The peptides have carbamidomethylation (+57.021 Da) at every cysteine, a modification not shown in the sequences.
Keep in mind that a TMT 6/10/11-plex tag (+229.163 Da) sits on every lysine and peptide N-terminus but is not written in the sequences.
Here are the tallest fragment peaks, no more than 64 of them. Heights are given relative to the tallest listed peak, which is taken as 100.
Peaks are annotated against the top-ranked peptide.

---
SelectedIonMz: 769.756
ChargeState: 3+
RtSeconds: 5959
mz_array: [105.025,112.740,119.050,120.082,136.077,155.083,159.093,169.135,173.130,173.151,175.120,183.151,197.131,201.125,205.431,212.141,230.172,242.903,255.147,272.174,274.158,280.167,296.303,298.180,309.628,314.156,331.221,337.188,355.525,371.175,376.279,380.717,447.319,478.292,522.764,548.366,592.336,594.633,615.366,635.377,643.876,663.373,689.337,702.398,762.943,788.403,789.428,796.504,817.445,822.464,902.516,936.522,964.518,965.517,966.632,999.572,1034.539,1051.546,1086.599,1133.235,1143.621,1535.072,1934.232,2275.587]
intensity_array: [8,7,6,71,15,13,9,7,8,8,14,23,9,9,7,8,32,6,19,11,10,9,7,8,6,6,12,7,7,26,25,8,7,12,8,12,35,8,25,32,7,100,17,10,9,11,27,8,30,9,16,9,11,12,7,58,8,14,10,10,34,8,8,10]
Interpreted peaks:
y(1)	175.120
y(2)	272.174
y(5)	615.366
y(6)	702.398
y(7)	789.428
y(8)	902.516
y(9)	999.572
y(10)	1086.599
y(11)	1143.621
b(1)	331.221
b(2)	478.292
b(4)	592.336
b(5)	663.373
b(7)	817.445
b(8)	964.518
b(9)	1051.546
y(2)-NH3	255.147
a(5)	635.377
a(8)	936.522
int(PG)	155.083
int(PV-CO)	169.135
int(SL-CO)	173.130
int(PV)	197.131
int(SL)	201.125
int(SPL-H2O)	280.167
int(SPL)	298.180
imm. F	120.082
whole tag	230.172
b(8) 13C	965.517
Likeliest peptide: TFGGAPGFSLGSPLSSPVFPR
How sure: 99%
Modifications: only the fixed ones | Elemental formula: C105[13C]4H164N25[15N]O29 | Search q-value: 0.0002 | Protein match: Desmin (Des, P31001) | Residues: 17-37

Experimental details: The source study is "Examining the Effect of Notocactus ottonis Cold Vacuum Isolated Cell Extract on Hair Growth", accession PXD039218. Sample conditions: organism: Mus musculus; material: skin; treatment: vehicle (propylene glycol, ethanol, water); time: 1 week; fraction: 4. The digesting enzyme was trypsin. Instrument and fragmentation method: Q Exactive, HCD.